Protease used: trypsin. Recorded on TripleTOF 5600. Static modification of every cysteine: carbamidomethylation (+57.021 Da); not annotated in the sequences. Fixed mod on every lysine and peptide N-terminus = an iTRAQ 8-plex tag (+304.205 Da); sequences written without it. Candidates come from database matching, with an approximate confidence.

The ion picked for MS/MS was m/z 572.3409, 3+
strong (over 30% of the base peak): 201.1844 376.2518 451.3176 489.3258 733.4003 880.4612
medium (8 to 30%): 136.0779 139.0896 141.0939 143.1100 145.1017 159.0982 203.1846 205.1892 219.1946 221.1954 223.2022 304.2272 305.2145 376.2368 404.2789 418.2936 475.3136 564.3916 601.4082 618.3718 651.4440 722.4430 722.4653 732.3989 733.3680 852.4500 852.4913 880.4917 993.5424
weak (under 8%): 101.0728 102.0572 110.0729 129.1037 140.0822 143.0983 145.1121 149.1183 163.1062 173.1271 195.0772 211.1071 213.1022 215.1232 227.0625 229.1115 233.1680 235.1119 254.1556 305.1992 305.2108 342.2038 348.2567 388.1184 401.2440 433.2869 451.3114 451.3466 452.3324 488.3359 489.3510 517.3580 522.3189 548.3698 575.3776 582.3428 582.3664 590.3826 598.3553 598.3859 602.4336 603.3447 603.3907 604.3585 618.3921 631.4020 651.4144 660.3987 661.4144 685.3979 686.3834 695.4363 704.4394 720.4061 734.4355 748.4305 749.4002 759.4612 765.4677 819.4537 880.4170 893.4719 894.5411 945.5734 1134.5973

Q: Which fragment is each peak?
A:
ion	m/z
tag ion	305.2108
a1	348.2567
b1	376.2518
y1	451.3176
b2	489.3258
y2	564.3916
a3	590.3826
b3	618.3718
y3	651.4440
y4	722.4653
b4	733.4003
b5	880.4612
b6	993.5424

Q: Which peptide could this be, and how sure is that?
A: ALEDFLASLK
Confidence in the match: 0.99
Close rivals: nothing close

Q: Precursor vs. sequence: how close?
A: Theory gives m/z 572.3448; the error is then -6.9 ppm.

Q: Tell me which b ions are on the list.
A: b1, b2, b3, b4, b5 and b6.

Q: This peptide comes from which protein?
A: Spectrin repeat containing nuclear envelope protein 2 (SYNE2, A0ABI7ZTI8), residues 1330 to 1339.

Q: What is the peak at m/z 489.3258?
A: Identity of m/z 489.3258: b2 - the first 2 residues (AL), charge 1+.